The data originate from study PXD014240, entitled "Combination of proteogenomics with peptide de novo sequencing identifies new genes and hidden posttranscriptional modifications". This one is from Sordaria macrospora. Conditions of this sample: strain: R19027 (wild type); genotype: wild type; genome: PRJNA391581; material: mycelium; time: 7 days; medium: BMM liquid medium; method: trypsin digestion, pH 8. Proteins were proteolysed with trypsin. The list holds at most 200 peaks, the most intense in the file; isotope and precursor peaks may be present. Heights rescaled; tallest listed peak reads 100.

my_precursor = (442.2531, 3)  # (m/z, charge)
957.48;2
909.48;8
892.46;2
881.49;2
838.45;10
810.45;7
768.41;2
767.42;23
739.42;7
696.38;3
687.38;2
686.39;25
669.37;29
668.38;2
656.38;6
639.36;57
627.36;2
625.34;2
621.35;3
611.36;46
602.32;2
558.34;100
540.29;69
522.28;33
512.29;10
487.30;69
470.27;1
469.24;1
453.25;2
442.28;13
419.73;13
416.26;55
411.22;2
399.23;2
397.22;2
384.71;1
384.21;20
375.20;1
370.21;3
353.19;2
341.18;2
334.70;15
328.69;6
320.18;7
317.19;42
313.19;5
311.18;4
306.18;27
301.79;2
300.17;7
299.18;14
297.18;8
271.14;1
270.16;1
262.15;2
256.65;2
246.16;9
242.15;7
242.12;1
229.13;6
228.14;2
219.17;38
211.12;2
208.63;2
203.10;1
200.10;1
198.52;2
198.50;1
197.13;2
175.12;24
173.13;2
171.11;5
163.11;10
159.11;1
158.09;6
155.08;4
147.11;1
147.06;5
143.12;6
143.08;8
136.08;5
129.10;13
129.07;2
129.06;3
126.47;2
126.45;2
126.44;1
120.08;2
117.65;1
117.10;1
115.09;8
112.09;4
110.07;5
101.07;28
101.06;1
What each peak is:
175.12 y1
246.16 y2
317.19 y3
416.26 y4
208.63 y4²⁺
487.30 y5
558.34 y6
686.39 y7
627.36 y13²⁺
143.08 b2
299.18 b3
453.25 b5
540.29 b6
639.36 b7
320.18 b7²⁺
767.42 b8
384.21 b8²⁺
838.45 b9
419.73 b9²⁺
909.48 b10
158.09 y1-NH3
229.13 y2-NH3
300.17 y3-NH3
399.23 y4-NH3
470.27 y5-NH3
669.37 y7-NH3
522.28 b6-H2O
621.35 b7-H2O
311.18 b7-H2O²⁺
375.20 b8-H2O²⁺
411.22 b9-NH3²⁺
892.46 b10-NH3
115.09 a2
512.29 a6
611.36 a7
739.42 a8
810.45 a9
143.12 int. AV-CO
155.08 int. PG
171.11 int. AV
200.10 int. QA
228.14 int. VQ
242.15 int. AAV
271.14 int. QAA
313.19 int. AAVA
341.18 int. PGSV
101.07 immonium Q
112.09 immonium R-NH3
Ranking:
* AARPGSVQAAVAAR (0.99)
Formula: C55H97N21O17
Theoretical neutral mass: 1323.7371 Da
Mass error: +0.3 ppm
Bond coverage: 12 of 13
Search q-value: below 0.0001
Taxon: Sordaria macrospora
Precursor neutral mass: 1323.737 Da
Residues whose order the peaks leave open: P4-G5